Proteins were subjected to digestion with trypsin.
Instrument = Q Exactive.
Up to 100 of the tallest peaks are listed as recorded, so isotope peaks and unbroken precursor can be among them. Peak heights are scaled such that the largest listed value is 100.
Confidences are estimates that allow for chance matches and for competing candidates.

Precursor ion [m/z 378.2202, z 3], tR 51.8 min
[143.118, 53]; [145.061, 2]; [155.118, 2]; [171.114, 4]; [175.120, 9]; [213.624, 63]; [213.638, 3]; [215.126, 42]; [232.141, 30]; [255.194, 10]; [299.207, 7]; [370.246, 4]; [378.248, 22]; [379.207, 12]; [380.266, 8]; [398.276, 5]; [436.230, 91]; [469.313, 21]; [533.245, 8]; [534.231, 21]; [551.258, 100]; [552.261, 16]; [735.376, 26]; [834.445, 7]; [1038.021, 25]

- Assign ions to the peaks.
  - 143.118: a2
- 171.114: b2
- 175.120: y1
- 232.141: y2
- 299.207: b3
- 380.266: b4-H2O
- 398.276: b4
- 436.230: y4
- 469.313: b5
- 534.231: y5-NH3
- 551.258: y5
- 552.261: y5+i
- 735.376: y7
- 834.445: y8

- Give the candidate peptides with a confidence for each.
  AVKVAIN[+0.9840]GFGR
Reliability: 0.99
Alternatives: nothing close

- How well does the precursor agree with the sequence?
  The m/z should be 378.2206 in theory, so the error is -1.1 ppm.